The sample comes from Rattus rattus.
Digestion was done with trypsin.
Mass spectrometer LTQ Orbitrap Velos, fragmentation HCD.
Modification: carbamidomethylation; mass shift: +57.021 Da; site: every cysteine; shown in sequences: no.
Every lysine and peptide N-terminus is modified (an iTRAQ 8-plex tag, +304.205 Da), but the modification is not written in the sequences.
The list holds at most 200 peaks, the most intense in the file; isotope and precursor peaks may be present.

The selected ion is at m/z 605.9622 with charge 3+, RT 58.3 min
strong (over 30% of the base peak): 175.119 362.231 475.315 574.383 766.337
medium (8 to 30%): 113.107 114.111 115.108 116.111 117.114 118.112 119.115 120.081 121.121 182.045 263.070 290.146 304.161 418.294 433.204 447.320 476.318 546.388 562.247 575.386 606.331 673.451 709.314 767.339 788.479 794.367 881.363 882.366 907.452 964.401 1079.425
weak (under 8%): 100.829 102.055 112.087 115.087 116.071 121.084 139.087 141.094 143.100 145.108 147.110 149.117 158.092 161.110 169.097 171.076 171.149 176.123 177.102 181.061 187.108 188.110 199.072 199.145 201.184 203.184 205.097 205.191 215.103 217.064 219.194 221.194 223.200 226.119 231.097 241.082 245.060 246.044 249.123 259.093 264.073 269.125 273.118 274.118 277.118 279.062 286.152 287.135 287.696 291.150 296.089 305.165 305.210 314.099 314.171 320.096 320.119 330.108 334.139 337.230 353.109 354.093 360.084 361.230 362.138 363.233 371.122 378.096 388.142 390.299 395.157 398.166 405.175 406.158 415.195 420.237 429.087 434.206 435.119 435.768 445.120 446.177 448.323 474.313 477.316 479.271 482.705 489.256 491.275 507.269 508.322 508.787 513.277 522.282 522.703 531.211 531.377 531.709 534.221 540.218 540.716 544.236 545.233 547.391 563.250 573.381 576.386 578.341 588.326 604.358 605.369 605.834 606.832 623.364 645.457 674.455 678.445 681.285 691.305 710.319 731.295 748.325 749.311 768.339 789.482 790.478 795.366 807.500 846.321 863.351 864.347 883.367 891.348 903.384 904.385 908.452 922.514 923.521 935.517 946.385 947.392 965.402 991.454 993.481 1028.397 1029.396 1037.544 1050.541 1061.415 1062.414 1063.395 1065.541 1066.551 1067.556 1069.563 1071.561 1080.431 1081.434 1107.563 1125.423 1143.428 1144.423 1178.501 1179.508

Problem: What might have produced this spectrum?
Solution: GLVVDM[Oxidation]DGFEEER (prob. 0.99)

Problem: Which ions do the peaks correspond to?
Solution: immonium E (102.055), immonium R-NH3 (112.087), tag reporter (113.107), tag reporter (114.111), tag reporter (115.108), tag reporter (116.111), tag reporter (117.114), tag reporter (118.112), tag reporter (119.115), tag reporter (121.121), y1-NH3+ (158.092), VV-CO internal (171.149), y1+ (175.119), y1+ M+1 (176.123), GF-CO internal (177.102), VD-CO internal (187.108), VV internal (199.145), GF internal (205.097), VD internal (215.103), EE-CO internal (231.097), EE-H2O internal (241.082), FE-CO internal (249.123), EE internal (259.093), DM[Oxidation] internal (263.070), DM[Oxidation] internal M+1 (264.073), FE internal (277.118), y2-H2O+ (286.152), y2-NH3+ (287.135), y2+ (304.161), y2+ M+1 (305.165), tag ion (305.210), VVD internal (314.171), M[Oxidation]DG internal (320.096), DGF internal (320.119), GFE internal (334.139), VDM[Oxidation] internal (362.138), b1+ (362.231), b1+ M+1 (363.233), DM[Oxidation]D internal (378.096), FEE internal (406.158), y3-H2O+ (415.195), y3+ (433.204), y3+ M+1 (434.206), DM[Oxidation]DG internal (435.119), a2+ (447.320), a2+ M+1 (448.323), b2+ (475.315), b2+ M+1 (476.318), b2+ M+2 (477.316), y4-H2O+ (544.236), y4-H2O+ M+1 (545.233), a3+ (546.388), a3+ M+1 (547.391), y4+ (562.247), y4+ M+1 (563.250), b3+ (574.383), b3+ M+1 (575.386), b3+ M+2 (576.386), a4+ (645.457), b4+ (673.451), b4+ M+1 (674.455), y5-H2O+ (691.305), y5+ (709.314), y5+ M+1 (710.319), y6-H2O+ (748.325), y6-NH3+ (749.311), y6+ (766.337), y6+ M+1 (767.339), y6+ M+2 (768.339), b5+ (788.479), b5+ M+1 (789.482), b5+ M+2 (790.478), y7-H2O+ (863.351), y7-H2O+ M+1 (864.347), y7+ (881.363), y7+ M+1 (882.366), y7+ M+2 (883.367), precursor++ (908.452), b6+ (935.517), y8-CH4SO+ (964.401), y8-CH4SO+ M+1 (965.402), y8+ (1028.397), y8+ M+1 (1029.396), b7+ (1050.541), y9-CH4SO+ (1079.425), y9-CH4SO+ M+1 (1080.431), y9-CH4SO+ M+2 (1081.434), b8+ (1107.563), y9-H2O+ (1125.423), y9+ (1143.428), y9+ M+1 (1144.423), y10-CH4SO+ (1178.501), y10-CH4SO+ M+1 (1179.508)

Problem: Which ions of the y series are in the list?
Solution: y1, y2, y3, y4, y5, y6, y7, y8 and y9.

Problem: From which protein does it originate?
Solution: Alanine--tRNA ligase, cytoplasmic (Aars1, P50475, Rattus norvegicus), residues 433 to 445.

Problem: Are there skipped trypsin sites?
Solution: No missed sites.

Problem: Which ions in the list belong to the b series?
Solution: b1, b2, b3, b4, b5, b6, b7 and b8.